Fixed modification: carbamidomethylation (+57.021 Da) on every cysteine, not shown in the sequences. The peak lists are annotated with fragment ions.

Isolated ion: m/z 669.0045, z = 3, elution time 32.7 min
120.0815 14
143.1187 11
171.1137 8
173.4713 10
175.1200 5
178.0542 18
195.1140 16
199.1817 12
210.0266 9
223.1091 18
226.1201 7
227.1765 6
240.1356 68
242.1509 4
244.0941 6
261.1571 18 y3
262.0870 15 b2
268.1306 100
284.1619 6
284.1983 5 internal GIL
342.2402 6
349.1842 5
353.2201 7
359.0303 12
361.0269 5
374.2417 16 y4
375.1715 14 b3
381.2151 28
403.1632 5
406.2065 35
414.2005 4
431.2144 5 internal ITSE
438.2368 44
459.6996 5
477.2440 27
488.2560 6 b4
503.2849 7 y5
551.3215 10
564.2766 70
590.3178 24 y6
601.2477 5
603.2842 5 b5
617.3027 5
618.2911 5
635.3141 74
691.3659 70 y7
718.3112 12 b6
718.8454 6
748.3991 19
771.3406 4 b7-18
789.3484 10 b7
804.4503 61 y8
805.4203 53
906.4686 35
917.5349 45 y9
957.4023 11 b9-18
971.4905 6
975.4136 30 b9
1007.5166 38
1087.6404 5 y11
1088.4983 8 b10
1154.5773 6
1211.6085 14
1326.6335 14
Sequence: TCIIDDAEGILITSEIGGK (90%)
Elemental formula: C85H145N21O32S
Calculated mass: 2004.0085 Da
Share of listed intensity explained: 30%
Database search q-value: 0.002
Source protein: DevR family CRISPR-associated autoregulator (KsCSTR_33780, A0A6G7GU70)
Protein's organism: Kuenenia stuttgartiensis
Neutral mass: 2003.992 Da
Stretches of unproven order: T1-C2, G17-K19

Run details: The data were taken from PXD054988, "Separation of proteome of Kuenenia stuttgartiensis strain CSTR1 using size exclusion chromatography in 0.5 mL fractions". The sample derives from Candidatus Kuenenia stuttgartensis. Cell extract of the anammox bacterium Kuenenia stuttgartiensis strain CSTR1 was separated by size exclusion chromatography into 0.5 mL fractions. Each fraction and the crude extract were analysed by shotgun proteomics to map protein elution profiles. The sample: run type: fraction series; strain: CSTR1; material: cell extract; extract: size exclusion fraction F3 (0.5 mL); fraction: F3. The digestion used trypsin. Setup: Orbitrap Fusion, HCD.